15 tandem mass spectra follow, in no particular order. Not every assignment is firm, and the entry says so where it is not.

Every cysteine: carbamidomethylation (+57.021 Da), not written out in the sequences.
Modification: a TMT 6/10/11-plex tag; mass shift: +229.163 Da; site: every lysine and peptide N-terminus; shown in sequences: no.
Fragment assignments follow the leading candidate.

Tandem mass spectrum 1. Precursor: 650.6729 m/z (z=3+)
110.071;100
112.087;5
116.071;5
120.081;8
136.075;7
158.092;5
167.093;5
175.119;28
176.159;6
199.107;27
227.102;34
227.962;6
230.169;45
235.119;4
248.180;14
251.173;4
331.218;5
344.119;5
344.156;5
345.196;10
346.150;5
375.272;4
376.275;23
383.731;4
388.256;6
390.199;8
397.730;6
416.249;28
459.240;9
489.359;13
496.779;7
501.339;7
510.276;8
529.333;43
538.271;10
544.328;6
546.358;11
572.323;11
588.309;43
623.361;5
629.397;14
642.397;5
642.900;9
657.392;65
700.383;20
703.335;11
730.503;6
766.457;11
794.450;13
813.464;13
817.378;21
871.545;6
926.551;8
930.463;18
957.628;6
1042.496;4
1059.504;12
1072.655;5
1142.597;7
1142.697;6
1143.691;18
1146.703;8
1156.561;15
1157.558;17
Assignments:
175.119 y1
588.309 y6
703.335 y7
817.378 y8
930.463 y9
1059.504 y10
1156.561 y11
416.249 b1
529.333 b2
657.392 b3
794.450 b4
397.730 b4^2+
158.092 y1-17
344.156 y3-17
388.256 a1
501.339 a2
629.397 a3
766.457 a4
199.107 internal PE-28
227.102 internal PE
235.119 internal HP
344.119 internal NDGG
110.071 Imm-H
112.087 Imm-R-17
230.169 whole tag
1157.558 y11 iso1
Interpretation: WLQHPEINDGGLGER (very high)

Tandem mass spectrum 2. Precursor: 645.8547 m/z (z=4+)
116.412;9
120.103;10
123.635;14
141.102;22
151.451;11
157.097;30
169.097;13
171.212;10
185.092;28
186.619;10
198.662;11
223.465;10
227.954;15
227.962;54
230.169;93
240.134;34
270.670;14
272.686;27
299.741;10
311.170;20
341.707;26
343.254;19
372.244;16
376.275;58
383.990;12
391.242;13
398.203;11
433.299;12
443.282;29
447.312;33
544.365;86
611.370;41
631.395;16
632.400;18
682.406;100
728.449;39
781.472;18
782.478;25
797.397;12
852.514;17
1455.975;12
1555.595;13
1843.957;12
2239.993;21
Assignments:
376.275 y1
447.312 y2
544.365 y3
272.686 y3^2+
631.395 y4
728.449 y5
372.244 b2
443.282 b3
611.370 b5
682.406 b6
781.472 b7
852.514 b8
141.102 internal AP-28
157.097 internal SP-28
169.097 internal AP
185.092 internal SP
240.134 internal AAP
311.170 internal AAPA
230.169 whole tag
Interpretation: AAAPAAVASPAAAATSADASPSPAK (high)

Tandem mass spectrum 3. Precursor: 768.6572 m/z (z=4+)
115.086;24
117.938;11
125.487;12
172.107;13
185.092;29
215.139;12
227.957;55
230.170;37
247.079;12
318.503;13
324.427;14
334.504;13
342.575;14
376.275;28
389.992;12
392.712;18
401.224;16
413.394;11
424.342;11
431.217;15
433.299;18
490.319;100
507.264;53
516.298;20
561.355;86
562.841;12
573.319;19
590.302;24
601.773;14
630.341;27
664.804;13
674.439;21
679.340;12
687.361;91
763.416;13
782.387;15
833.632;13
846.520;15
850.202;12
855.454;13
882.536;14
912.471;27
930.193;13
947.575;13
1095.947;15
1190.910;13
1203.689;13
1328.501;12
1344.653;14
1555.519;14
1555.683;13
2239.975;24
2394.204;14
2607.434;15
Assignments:
376.275 y1
433.299 y2
490.319 y3
561.355 y4
674.439 y5
846.520 y7
947.575 y8
1203.689 y11
516.298 b3
573.319 b4
630.341 b5
687.361 b6
912.471 b8
185.092 internal PS
230.170 whole tag
Interpretation: QASGGGPQTTTAGPSAGNVANATTALAGGK (high)

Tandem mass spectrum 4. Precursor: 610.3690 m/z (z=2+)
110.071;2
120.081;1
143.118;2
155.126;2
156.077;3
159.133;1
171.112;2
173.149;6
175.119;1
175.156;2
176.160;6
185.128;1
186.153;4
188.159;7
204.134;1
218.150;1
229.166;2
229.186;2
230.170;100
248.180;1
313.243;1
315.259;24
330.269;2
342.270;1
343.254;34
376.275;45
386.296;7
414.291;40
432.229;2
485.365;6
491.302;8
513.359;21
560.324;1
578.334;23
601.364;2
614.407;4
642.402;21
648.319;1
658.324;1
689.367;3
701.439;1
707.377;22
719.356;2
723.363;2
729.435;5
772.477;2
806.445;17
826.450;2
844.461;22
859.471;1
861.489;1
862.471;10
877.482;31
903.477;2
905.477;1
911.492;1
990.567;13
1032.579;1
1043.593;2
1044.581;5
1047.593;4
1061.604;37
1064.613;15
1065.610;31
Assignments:
376.275 y1
491.302 y2
578.334 y3
707.377 y4
806.445 y5
877.482 y6
343.254 b1
414.291 b2
513.359 b3
642.402 b4
729.435 b5
844.461 b6
560.324 y3-18
689.367 y4-18
859.471 y6-18
826.450 b6-18
315.259 a1
386.296 a2
485.365 a3
614.407 a4
701.439 a5
601.364 p-18^2+
143.118 internal AV-28
171.112 internal AV
230.170 whole tag
Interpretation: LAVESDK (very high)

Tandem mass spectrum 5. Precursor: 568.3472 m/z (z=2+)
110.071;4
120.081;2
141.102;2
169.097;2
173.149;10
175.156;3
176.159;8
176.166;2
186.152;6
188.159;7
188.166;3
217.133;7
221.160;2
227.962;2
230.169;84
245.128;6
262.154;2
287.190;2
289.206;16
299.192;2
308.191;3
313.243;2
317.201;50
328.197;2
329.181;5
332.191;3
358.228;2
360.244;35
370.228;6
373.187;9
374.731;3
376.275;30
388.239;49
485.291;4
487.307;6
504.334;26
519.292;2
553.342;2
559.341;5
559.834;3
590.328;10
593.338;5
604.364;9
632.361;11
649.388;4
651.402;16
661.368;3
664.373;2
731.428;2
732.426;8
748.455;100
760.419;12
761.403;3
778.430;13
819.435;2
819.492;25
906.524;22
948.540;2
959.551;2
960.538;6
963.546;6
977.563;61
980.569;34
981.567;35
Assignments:
376.275 y1
748.455 y5
374.731 y5^2+
819.492 y6
317.201 b1
388.239 b2
760.419 b6
731.428 y5-17
370.228 b2-18
289.206 a1
360.244 a2
732.426 a6
559.341 p-18^2+
559.834 p-17^2+
373.187 internal AGML
230.169 whole tag
Interpretation: SAGMLAK (low)

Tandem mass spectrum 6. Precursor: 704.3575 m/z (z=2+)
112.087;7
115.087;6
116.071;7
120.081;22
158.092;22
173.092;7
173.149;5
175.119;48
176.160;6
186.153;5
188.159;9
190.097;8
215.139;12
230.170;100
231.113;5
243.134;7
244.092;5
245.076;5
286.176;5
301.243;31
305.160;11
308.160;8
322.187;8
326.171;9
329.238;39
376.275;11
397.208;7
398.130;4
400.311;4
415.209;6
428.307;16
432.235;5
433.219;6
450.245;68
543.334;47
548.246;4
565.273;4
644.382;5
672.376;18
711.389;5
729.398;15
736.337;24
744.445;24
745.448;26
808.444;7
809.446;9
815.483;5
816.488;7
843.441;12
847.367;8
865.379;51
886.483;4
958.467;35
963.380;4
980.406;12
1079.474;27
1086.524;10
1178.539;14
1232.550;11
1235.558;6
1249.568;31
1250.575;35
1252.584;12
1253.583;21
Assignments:
175.119 y1
322.187 y2
450.245 y3
565.273 y4
736.337 y6
865.379 y7
980.406 y8
1079.474 y9
329.238 b1
428.307 b2
543.334 b3
672.376 b4
729.398 b5
843.441 b6
958.467 b7
1086.524 b8
158.092 y1-17
305.160 y2-17
432.235 y3-18
433.219 y3-17
548.246 y4-17
847.367 y7-18
963.380 y8-17
711.389 b5-18
301.243 a1
400.311 a2
644.382 a4
244.092 internal DQ
245.076 internal DE
112.087 Imm-R-17
120.081 Imm-F
230.170 whole tag
Interpretation: VVDEGNDQFR (very high)

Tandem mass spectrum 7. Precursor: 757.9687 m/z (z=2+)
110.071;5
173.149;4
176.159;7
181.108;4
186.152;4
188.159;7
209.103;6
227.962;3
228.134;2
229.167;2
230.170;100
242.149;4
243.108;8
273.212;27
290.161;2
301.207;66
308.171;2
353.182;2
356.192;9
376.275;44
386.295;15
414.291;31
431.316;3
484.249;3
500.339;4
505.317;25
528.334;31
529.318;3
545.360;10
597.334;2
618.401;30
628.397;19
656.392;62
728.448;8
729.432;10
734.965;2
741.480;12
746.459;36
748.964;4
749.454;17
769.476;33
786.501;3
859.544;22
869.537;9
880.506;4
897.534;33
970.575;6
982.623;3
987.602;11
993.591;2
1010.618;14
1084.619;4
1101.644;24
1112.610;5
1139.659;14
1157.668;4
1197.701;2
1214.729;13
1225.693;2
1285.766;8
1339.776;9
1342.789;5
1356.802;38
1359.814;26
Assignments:
376.275 y1
859.544 y6
987.602 y7
1101.644 y8
1214.729 y9
301.207 b1
414.291 b2
528.334 b3
656.392 b4
1139.659 b9
970.575 y7-17
1084.619 y8-17
1197.701 y9-17
273.212 a1
386.295 a2
500.339 a3
628.397 a4
748.964 p-18^2+
749.454 p-17^2+
228.134 internal LN
243.108 internal NQ
356.192 internal LNQ
230.170 whole tag
Interpretation: ALNQDLAALK (low) or ALNDQLAALK (very low)
The peaks leave doubt about the order of one residue pair.

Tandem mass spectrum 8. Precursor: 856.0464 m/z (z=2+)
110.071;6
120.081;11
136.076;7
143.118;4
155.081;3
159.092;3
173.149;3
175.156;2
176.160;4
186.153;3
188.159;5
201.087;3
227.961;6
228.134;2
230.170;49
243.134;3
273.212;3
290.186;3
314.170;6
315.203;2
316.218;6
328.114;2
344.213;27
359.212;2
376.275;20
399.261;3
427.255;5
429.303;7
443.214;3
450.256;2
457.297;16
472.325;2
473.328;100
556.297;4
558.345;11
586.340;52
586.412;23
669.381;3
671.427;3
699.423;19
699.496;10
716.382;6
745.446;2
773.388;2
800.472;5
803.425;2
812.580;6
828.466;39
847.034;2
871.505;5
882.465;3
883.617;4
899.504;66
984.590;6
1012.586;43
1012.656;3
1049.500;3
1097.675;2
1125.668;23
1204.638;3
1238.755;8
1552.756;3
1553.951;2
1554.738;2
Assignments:
376.275 y1
473.328 y2
586.412 y3
699.496 y4
812.580 y5
883.617 y6
1012.656 y7
344.213 b1
457.297 b2
586.340 b3
699.423 b4
828.466 b5
899.504 b6
1012.586 b7
1125.668 b8
1238.755 b9
316.218 a1
429.303 a2
558.345 a3
671.427 a4
800.472 a5
871.505 a6
984.590 a7
1097.675 a8
847.034 p-18^2+
201.087 internal EA
243.134 internal LE
314.170 internal IEA
427.255 internal IEAI
443.214 internal EIEA
230.170 whole tag
Interpretation: NLEIEAIILPK (very high)

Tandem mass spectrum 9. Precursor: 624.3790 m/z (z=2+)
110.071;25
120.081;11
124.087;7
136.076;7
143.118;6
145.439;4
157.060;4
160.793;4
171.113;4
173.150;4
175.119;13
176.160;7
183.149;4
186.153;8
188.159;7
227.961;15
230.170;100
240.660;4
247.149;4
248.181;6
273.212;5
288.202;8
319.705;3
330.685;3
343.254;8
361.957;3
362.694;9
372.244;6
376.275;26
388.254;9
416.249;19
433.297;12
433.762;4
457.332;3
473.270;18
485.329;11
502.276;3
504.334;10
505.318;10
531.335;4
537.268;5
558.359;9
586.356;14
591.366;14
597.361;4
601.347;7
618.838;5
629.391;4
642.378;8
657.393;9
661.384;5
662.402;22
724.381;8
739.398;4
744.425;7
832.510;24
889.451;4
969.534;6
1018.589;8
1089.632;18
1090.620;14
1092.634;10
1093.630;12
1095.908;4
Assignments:
376.275 y1
433.297 y2
504.334 y3
591.366 y4
662.402 y5
832.510 y7
416.249 b1
473.270 b2
586.356 b3
657.393 b4
744.425 b5
558.359 a3
230.170 whole tag
Interpretation: WGIASAGK (very high)

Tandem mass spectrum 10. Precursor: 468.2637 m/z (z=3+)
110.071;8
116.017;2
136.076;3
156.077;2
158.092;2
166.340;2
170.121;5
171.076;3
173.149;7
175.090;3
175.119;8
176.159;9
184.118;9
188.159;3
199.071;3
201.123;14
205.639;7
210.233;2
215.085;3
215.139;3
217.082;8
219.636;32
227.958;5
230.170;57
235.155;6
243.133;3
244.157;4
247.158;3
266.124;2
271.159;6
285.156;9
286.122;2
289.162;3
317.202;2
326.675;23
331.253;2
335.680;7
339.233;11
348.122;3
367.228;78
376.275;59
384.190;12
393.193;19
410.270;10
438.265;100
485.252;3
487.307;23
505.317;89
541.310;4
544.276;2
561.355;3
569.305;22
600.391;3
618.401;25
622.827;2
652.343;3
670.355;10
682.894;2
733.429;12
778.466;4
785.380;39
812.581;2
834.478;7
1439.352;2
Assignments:
376.275 y1
505.317 y2
618.401 y3
733.429 y4
834.478 y5
367.228 b1
184.118 b1^2+
438.265 b2
219.636 b2^2+
569.305 b3
285.156 b3^2+
670.355 b4
335.680 b4^2+
785.380 b5
393.193 b5^2+
487.307 y2-18
244.157 y2-18^2+
600.391 y3-18
652.343 b4-18
326.675 b4-18^2+
384.190 b5-18^2+
339.233 a1
410.270 a2
541.310 a3
199.071 internal TD-18
215.139 internal IE-28
217.082 internal TD
243.133 internal IE
348.122 internal MTD
110.071 Imm-H
230.170 whole tag
Interpretation: HAMTDIEK (very high)

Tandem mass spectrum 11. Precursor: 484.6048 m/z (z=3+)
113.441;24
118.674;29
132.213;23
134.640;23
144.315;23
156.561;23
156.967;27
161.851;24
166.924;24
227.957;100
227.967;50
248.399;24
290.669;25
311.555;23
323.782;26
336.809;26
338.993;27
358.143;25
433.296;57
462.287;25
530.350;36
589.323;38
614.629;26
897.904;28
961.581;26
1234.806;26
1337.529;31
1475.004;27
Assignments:
433.296 y2
530.350 y3
589.323 b3
Interpretation: MLDTMTPGK (high)

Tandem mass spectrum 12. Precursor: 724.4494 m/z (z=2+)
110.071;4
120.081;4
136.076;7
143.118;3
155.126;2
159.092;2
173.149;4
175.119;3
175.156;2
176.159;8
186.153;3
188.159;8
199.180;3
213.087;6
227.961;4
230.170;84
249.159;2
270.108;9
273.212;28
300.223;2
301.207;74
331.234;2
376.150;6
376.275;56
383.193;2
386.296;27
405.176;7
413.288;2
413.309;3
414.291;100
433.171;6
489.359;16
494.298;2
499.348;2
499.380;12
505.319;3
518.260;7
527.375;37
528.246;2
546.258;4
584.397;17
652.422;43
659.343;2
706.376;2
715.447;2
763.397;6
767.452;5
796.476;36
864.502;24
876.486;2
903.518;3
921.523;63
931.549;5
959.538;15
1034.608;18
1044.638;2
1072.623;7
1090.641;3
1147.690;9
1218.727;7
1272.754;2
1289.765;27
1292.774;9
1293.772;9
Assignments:
376.275 y1
489.359 y2
652.422 y3
767.452 y4
864.502 y5
921.523 y6
1034.608 y7
1147.690 y8
301.207 b1
414.291 b2
527.375 b3
584.397 b4
796.476 b6
959.538 b7
1072.623 b8
903.518 y6-18
273.212 a1
386.296 a2
499.380 a3
931.549 a7
715.447 p-18^2+
213.087 internal PD
270.108 internal GPD
376.150 internal PDY
383.193 internal IGPD
433.171 internal GPDY
136.076 Imm-Y
230.170 whole tag
Interpretation: ALIGPDYIK (very high)

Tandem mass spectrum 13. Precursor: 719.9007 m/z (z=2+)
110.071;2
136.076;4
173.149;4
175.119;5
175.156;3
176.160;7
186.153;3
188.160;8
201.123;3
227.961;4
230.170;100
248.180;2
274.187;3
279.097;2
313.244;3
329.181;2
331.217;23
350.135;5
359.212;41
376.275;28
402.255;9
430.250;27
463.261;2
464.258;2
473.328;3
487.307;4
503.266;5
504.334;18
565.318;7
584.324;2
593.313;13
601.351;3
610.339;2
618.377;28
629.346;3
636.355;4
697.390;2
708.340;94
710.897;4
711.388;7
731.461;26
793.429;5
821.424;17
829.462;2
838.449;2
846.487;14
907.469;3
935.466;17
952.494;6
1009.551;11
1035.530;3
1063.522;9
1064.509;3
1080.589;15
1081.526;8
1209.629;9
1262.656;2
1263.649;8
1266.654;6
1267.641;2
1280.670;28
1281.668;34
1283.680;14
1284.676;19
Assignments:
376.275 y1
504.334 y2
618.377 y3
731.461 y4
846.487 y5
1009.551 y6
1080.589 y7
359.212 b1
430.250 b2
593.313 b3
708.340 b4
821.424 b5
935.466 b6
1063.522 b7
487.307 y2-17
601.351 y3-17
829.462 y5-17
331.217 a1
402.255 a2
565.318 a3
793.429 a5
907.469 a6
1035.530 a7
710.897 p-18^2+
711.388 p-17^2+
279.097 internal YD
350.135 internal AYD
136.076 Imm-Y
230.170 whole tag
Interpretation: EAYDINQK (very high)

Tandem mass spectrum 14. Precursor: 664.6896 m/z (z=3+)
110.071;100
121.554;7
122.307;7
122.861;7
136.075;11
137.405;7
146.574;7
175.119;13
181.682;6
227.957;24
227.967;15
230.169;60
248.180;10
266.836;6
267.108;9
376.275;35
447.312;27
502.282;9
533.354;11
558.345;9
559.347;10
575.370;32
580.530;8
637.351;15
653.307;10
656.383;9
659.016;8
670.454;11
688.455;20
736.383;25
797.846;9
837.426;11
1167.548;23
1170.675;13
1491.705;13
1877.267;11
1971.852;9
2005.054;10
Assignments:
376.275 y1
447.312 y2
575.370 y3
688.455 y4
502.282 b4
736.383 b6
837.426 b7
1167.548 b10
558.345 y3-17
659.016 p-17^3+
110.071 Imm-H
136.075 Imm-Y
230.169 whole tag
Interpretation: GGTGYATTNDHLQAK (very high)

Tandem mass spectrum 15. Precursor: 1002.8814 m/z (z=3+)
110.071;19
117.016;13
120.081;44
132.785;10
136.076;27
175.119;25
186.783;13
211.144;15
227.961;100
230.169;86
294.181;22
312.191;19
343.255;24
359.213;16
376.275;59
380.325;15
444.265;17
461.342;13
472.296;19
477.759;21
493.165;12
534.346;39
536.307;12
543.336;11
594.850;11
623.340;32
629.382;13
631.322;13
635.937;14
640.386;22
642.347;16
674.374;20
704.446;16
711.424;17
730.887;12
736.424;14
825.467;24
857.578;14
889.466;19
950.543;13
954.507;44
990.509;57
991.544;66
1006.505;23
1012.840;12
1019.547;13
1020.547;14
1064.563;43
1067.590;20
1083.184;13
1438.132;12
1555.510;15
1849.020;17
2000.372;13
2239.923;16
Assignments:
376.275 y1
534.346 y3
704.446 y5
359.213 b1
472.296 b2
640.386 b4
711.424 b5
825.467 b6
954.507 b7
1067.590 b8
136.076 Imm-Y
230.169 whole tag
Interpretation: EIPAANELQYTLSGVIGTTDGIASK (high)

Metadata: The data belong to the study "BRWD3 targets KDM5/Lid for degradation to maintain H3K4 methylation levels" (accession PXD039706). The sample under study is from Drosophila melanogaster. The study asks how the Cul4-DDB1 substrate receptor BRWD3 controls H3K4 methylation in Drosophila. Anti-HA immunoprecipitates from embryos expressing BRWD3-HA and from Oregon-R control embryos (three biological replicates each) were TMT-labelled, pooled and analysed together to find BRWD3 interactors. Recorded for this sample: material: embryos; time: 18-24 h after egg laying; extract: anti-HA immunoprecipitation; mixed conditions: BRWD3-HA IP and Oregon-R control IP, 3 replicates each. The proteins were cleaved with trypsin. How were the spectra acquired? On Orbitrap Fusion, using HCD.